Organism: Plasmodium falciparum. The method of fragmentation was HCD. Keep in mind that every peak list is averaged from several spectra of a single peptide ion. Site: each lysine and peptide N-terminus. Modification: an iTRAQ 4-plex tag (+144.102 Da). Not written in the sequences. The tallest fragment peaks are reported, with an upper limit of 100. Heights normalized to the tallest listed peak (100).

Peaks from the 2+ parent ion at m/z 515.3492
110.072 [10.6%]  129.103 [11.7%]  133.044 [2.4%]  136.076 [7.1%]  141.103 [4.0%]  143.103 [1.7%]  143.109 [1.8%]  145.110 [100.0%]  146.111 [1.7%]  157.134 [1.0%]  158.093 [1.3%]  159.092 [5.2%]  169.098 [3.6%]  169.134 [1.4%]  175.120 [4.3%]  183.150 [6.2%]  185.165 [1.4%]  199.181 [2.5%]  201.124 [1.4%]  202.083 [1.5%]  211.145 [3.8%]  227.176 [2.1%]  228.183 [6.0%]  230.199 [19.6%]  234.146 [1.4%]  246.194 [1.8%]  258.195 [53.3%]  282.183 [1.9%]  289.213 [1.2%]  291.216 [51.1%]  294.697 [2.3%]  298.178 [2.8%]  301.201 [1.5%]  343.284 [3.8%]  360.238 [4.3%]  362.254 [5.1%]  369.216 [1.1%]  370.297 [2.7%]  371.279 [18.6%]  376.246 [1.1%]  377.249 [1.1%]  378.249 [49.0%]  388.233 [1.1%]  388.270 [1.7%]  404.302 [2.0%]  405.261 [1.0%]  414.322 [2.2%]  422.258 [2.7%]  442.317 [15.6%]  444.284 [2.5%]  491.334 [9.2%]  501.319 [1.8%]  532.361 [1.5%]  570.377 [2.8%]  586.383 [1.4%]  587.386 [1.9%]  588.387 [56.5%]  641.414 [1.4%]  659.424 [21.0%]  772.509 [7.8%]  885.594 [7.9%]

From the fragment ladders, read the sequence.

The precursor sits at m/z 515.3492 with charge 2+, so the neutral mass is 1028.684 Da.

For the y series, read from the C-terminus and start from water plus a proton (19.018):
y1 291.216: +272.198 = K(+144.10)
y2 378.249: +87.033 = S
y3 491.334: +113.085 = L/I
y4 588.387: +97.053 = P
y5 659.424: +71.037 = A
y6 772.509: +113.085 = L/I
Intact peptide (MH+) less the final y ion: 257.18 = L/I with the terminal +144.10

b series, read from the N-terminus, starting from a proton (1.007):
b1 258.195: +257.188 = L/I with the terminal +144.10
b2 371.279: +113.084 = L/I
b3 442.317: +71.038 = A

The peptide LIAPLSK is the match, with a theoretical mass of 1028.684 Da. Caveat: nothing in these steps tells L from I.

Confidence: near certain
Peak annotations: {"int(AP-CO)": 141.10, "tag ion": 145.11, "tag ion 13C": 146.11, "int(AP)": 169.10, "int(PL-CO)": 183.15, "int(LS)": 201.12, "int(PL)": 211.15, "a(1)+": 230.20, "b(1)+": 258.20, "int(IAP)": 282.18, "y(1)+": 291.22, "y(4)++": 294.70, "int(PLS)": 298.18, "a(2)+": 343.28, "y(2)-H2O+": 360.24, "int(APLS)": 369.22, "b(2)+": 371.28, "y(2)+": 378.25, "a(3)+": 414.32, "b(3)+": 442.32, "y(3)+": 491.33, "y(4)-H2O+": 570.38, "y(4)+": 588.39, "y(5)-H2O+": 641.41, "y(5)+": 659.42, "y(6)+": 772.51}